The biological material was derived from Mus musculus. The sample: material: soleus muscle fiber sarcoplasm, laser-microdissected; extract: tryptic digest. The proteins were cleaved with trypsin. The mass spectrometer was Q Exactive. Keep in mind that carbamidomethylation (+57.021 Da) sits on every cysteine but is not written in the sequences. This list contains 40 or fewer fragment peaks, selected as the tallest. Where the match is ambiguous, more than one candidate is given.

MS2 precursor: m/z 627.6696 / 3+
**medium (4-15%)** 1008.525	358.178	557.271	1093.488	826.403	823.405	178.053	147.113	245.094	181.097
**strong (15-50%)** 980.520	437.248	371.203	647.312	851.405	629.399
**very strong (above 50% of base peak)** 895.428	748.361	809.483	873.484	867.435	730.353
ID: RVDFETFLPM(+15.99)LQAVAK
ID confidence: fairly high
Modifications: oxidation on M10; Matched intensity: 90%; Bonds covered: 7 of 15; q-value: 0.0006; Order not fixed by the main ion series: R1-D3, F4-E5, P9-M10, L11-A15
Assigned peaks: y1 (147.113), PM(+15.99) internal (245.094), LPM(+15.99) internal (358.178), b3 (371.203), y8++ (437.248), PM(+15.99)LQA internal (557.271), y6 (629.399), b5 (647.312), b6-H2O (730.353), b6 (748.361), y8-CH4SO (809.483), a7 (867.435), y8 (873.484), b7 (895.428), a8 (980.520), b8 (1008.525)